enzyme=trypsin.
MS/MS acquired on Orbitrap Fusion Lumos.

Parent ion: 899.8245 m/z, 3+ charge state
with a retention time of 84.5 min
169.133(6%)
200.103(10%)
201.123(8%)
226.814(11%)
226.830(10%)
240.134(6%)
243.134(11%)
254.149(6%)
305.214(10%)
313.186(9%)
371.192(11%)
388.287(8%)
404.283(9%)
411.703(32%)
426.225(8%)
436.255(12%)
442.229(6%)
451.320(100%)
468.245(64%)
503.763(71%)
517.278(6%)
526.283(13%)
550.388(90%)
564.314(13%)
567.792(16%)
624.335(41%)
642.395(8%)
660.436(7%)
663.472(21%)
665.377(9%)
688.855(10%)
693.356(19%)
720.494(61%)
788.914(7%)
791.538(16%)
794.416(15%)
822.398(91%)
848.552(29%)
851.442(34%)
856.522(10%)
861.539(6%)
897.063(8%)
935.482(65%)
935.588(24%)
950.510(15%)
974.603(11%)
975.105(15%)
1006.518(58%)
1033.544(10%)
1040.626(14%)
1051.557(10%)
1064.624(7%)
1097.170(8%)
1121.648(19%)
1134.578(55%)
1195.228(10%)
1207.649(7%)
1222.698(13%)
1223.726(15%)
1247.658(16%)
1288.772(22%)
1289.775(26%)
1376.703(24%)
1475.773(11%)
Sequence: [TMTpro]-MQEEIAQLEVTGESGAGLVK[TMTpro]
Estimated confidence: near certain
Other contenders: none found
PTMs: a TMTpro tag on the N-terminus and a TMTpro tag on K20 | Formula: C104[13C]14H199N25[15N]4O39S | Monoisotopic mass: 2696.4552 Da | Precursor mass error: -1.3 ppm | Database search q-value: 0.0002 | Measured neutral mass: 2696.452 Da | Stretches of unproven order: none
Marked peaks:
- 200.103: internal AQ
- 201.123: internal VT
- 243.134: internal EI
- 305.214: whole tag
- 313.186: internal IAQ
- 371.192: internal QLE
- 436.255: b1
- 442.229: internal EIAQ
- 451.320: y1
- 550.388: y2
- 564.314: b2
- 663.472: y3
- 693.356: b3
- 720.494: y4
- 791.538: y5
- 822.398: b4
- 848.552: y6
- 935.482: b5
- 935.588: y7
- 1006.518: b6
- 1064.624: y8
- 1121.648: y9
- 1134.578: b7
- 1222.698: y10
- 1247.658: b8
- 1376.703: b9
- 1475.773: b10
Further peaks fit a co-eluting peptide: [TMTpro]-VSSSEGVTVGPVLMGVAK[TMTpro]PVHVLTPIASVR [z=4] - y6 642.395, b4 665.377, b5 794.416, b6 851.442, y8 856.522, b7 950.510, b8 1051.557, b10 1207.649, y12 1288.772